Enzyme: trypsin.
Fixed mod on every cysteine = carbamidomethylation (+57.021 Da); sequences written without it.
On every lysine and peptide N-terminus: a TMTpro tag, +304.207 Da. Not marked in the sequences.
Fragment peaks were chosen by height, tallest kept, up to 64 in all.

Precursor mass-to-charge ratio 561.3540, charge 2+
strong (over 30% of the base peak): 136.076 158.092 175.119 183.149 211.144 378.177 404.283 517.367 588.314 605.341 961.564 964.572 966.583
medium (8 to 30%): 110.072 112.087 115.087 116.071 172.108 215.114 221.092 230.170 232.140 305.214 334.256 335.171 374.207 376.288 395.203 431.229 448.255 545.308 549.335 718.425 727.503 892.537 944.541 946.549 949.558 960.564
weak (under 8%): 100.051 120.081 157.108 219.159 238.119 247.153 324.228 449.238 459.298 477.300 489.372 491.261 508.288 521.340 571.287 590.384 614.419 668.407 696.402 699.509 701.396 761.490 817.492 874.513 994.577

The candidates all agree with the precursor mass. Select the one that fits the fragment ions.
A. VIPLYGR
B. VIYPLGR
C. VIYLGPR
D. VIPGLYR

A, sequence VIPLYGR.

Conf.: confident, 99%
Marked peaks: 112.087 = imm R-NH3 | 136.076 = imm Y | 157.108 = y1-H2O | 158.092 = y1-NH3 | 175.119 = y1 | 183.149 = internal IP-CO | 211.144 = internal IP | 215.114 = y2-NH3 | 221.092 = internal YG | 232.140 = y2 | 305.214 = cleaved tag | 324.228 = internal IPL | 374.207 = internal PLY | 376.288 = a1 | 378.177 = y3-NH3 | 395.203 = y3 | 404.283 = b1 | 431.229 = internal PLYG | 489.372 = a2 | 491.261 = y4-NH3 | 508.288 = y4 | 517.367 = b2 | 588.314 = y5-NH3 | 605.341 = y5 | 614.419 = b3 | 699.509 = a4 | 701.396 = y6-NH3 | 718.425 = y6 | 727.503 = b4